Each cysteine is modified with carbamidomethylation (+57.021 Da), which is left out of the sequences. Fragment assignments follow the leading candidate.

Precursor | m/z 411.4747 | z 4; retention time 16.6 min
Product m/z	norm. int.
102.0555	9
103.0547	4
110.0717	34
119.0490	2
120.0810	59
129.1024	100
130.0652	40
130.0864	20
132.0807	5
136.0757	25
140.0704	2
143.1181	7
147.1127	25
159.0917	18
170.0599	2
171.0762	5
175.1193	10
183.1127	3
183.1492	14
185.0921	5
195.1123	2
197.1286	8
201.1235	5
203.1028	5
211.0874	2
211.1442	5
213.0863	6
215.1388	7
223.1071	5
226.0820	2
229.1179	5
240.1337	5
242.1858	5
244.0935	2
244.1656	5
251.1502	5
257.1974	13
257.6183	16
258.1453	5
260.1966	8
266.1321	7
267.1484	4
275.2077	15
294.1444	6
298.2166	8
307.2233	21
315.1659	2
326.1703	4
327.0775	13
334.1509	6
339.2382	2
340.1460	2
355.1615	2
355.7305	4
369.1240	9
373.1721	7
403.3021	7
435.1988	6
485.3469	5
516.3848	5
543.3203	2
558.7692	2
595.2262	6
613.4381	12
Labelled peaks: imm. E 102.0555 | y1-H2O 129.1024 | y1-NH3 130.0864 | y1 147.1127 | imm. W 159.0917 | b2-H2O 240.1337 | y2-H2O 257.1974 | b2 258.1453 | y2 275.2077 | y5++ 307.2233 | int. IDP 326.1703 | int. PIK 339.2382 | b3-H2O 355.1615 | y6-H2O++ 355.7305 | b3 373.1721 | y3 403.3021 | y4 516.3848 | y5 613.4381
Peptide candidates:
1. KEDWNEIDPIKKK	firm, 99%
Modified residues: none
Formula: C74H119N19O23
Calculated monoisotopic mass: 1641.8726 Da
Precursor mass error: -1.8 ppm
Backbone bonds with an ion: 7 of 12
Protein's organism: Homo sapiens
Residues the ladder does not order: K1-E2, W4-D8

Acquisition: The biological source of the sample is Homo sapiens. Conditions of this sample: strain: HUVEC (primary human umbilical vein endothelial cells); material: endothelial cells; treatment: interleukin 1-beta; extract: cytoplasmic fraction; method: Q Exactive, data-dependent acquisition, label-free. Digested with trypsin. Peptides were fragmented with HCD.